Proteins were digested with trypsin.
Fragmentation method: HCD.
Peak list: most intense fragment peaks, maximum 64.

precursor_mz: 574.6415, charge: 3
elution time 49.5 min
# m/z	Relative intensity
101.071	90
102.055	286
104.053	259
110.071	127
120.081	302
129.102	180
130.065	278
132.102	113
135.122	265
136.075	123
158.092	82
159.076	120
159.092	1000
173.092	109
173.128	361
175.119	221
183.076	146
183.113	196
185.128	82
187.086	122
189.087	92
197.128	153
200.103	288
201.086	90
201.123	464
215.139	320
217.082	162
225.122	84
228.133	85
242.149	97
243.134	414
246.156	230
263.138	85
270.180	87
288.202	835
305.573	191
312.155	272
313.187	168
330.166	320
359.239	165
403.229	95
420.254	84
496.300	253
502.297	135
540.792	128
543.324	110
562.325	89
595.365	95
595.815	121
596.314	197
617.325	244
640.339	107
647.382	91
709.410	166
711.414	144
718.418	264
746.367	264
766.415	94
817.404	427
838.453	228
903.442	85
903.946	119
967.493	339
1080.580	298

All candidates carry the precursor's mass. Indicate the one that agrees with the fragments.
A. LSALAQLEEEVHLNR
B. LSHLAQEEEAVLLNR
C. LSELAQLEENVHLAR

The answer is C.

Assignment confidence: 0.99
Marked peaks:
y1 175.119
y2 246.156
y3 359.239
y4 496.300
y5 595.365
y6 709.410
y7 838.453
y8 967.493
y9 1080.580
y9^2+ 540.792
y11^2+ 640.339
b2 201.123
b3 330.166
y1-17 158.092
y10-18^2+ 595.815
y10-17^2+ 596.314
b2-18 183.113
b3-18 312.155
a2 173.128
internal LAQ 313.187
imm Q 101.071
imm E 102.055
imm H 110.071